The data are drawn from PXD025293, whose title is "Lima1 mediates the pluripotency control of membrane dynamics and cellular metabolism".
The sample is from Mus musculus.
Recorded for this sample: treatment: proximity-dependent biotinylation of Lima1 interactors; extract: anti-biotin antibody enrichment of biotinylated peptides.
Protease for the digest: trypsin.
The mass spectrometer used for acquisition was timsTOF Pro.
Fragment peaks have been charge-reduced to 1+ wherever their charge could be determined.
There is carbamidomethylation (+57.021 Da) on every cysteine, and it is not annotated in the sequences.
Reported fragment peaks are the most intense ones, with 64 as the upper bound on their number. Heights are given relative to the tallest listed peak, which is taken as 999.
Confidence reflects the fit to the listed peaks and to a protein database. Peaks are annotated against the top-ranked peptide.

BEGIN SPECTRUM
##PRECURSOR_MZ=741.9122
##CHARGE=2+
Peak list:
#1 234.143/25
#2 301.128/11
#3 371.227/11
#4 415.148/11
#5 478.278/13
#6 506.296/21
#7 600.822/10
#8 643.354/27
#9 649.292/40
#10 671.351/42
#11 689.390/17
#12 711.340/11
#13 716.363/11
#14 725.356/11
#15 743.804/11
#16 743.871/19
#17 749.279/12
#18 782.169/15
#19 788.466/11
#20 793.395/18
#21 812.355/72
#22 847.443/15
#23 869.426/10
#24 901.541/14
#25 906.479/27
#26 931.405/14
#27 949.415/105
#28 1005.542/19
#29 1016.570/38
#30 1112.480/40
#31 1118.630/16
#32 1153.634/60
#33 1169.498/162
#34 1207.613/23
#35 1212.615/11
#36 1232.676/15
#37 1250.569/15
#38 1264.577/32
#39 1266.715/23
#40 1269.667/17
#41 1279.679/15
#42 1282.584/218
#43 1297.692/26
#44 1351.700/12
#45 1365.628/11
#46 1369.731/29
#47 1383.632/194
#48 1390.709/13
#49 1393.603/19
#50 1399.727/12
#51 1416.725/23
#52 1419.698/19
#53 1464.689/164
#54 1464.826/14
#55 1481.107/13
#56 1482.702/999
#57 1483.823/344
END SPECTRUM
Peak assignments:
- 793.395: y7
- 906.479: y8
- 1005.542: y9
- 1118.630: y10
- 1232.676: y11
- 1369.731: y12
- 478.278: b4
Suggested sequence: LHNLVIQYAAQGR [90%]
Molecular formula: C66H107N21O18; Explained intensity: 4%; Backbone bonds with an ion: 6 of 12; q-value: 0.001; Source protein: Kinesin light chain 4 (Klc4, Q9DBS5); Residues: 214-226